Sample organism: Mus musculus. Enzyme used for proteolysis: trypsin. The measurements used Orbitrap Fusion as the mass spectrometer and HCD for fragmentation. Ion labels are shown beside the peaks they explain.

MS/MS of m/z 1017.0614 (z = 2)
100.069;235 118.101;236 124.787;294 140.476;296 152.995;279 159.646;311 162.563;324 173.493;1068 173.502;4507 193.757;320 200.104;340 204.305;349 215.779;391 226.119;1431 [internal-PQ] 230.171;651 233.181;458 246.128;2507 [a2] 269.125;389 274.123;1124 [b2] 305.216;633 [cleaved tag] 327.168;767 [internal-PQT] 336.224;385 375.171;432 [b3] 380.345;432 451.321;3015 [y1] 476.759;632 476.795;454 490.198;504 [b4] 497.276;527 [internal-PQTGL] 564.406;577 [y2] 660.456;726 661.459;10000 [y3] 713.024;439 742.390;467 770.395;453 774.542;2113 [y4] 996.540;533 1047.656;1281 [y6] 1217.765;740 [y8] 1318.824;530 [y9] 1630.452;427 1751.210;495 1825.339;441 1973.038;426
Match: C[Carbamidomethyl]ITDPQTGLC[Carbamidomethyl]LLPLK[TMTpro] (very high, 99%)
Formula: C83[13C]7H154N20[15N]2O26S2
Precursor error: +3.0 ppm
Explained intensity: 61%
Neutral mass: 2032.108 Da
Order taken from the database: C1-I2, P5-Q6, G8-L9, C10-L11